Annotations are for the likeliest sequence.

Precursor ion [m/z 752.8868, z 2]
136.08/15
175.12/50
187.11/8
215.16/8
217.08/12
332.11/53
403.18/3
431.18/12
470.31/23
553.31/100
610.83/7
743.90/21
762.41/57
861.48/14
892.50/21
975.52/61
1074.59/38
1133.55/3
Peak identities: Y immonium 136.08, y1 175.12, b2 217.08, b3 332.11, a4 403.18, b4 431.18, y4 470.31, y6 762.41, y7 861.48, y8 975.52, y9 1074.59
Plausible peptides:
- SEDVVNVYEPVVR (99%)
Mods: none
Molecular formula: C66H105N17O23
Calculated monoisotopic mass: 1503.7569 Da
Precursor error: +1.4 ppm
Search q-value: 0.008
Specificity: one end was not made by the enzyme
Residues the ladder does not order: S1-E2, Y8-E9, P10-V12

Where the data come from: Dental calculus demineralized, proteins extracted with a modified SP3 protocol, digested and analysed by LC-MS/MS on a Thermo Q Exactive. Protein digestion was performed with trypsin. The instrument in this experiment was Q Exactive.